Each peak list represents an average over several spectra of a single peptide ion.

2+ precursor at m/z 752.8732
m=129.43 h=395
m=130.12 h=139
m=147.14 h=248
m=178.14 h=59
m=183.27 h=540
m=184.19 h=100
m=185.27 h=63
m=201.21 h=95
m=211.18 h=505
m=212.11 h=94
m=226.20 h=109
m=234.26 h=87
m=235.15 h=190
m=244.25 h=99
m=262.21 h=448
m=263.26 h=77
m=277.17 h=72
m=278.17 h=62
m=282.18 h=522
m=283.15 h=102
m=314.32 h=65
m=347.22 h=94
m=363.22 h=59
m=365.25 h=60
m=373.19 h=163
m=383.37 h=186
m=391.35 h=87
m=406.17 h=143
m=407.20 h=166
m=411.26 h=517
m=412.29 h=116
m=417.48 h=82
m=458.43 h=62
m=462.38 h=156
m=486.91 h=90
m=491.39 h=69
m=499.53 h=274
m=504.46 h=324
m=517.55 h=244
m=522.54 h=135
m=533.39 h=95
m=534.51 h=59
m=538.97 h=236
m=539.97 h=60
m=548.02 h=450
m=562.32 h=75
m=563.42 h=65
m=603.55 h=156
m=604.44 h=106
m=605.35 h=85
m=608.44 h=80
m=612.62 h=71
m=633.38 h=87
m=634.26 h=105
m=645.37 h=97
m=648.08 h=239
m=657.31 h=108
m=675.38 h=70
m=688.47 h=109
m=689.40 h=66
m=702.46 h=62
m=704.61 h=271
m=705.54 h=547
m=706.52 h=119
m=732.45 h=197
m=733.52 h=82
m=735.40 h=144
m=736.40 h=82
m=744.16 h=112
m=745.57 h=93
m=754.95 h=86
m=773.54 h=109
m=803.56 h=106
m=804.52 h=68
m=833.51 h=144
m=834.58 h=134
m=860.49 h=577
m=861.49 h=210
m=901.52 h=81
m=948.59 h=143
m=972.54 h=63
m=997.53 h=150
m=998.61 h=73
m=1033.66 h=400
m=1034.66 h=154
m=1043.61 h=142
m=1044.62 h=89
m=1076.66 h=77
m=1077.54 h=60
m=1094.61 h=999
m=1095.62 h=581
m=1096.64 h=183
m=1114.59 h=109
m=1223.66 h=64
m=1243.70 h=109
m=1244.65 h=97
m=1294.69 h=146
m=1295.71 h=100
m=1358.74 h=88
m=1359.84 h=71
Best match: PLAEPHGAGAAAAEDK (secure, 99%)
Modifications: none
Monoisotopic mass: 1503.7318 Da
Intensity explained: 59%
Residues whose order the peaks leave open: none
Peak assignments: 1094.61 (y12) | 1095.62 (y12 M+1) | 860.49 (y10) | 183.27 (a2) | 282.18 (b3) | 411.26 (b4) | 211.18 (b2) | 548.02 (y12^2) | 262.21 (y2) | 499.53 (y11^2) | 704.61 (y15^2) | 147.14 (y1) | 648.08 (y14^2) | 861.49 (y10 M+1) | 732.45 (y8) | 383.37 (a4) | 373.19 (y3-H2O) | 462.38 (y4) | 997.53 (y11) | 1294.69 (y14) | 1043.61 (b12) | 130.12 (y1-NH3) | 412.29 (b4 M+1) | 744.16 (precursor-H2O^2) | 773.54 (b8) | 1114.59 (b13) | 1243.70 (b14) | 803.56 (y9) | 1295.71 (y14 M+1) | 1244.65 (b14 M+1) | 645.37 (b6) | 533.39 (y5) | 486.91 (b11^2) | 1044.62 (b12 M+1) | 1358.74 (b15) | 391.35 (y3) | 733.52 (y8 M+1) | 901.52 (b10) | 1076.66 (y12-H2O) | 998.61 (y11 M+1) | 1359.84 (b15 M+1) | 612.62 (y13^2) | 675.38 (y7) | 804.52 (y9 M+1) | 1223.66 (y13) | 972.54 (b11) | 702.46 (b7)

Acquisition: Sample species: Zea mays. The spectra were recorded with HCD fragmentation. Fragment m/z values are accurate only to about 0.5.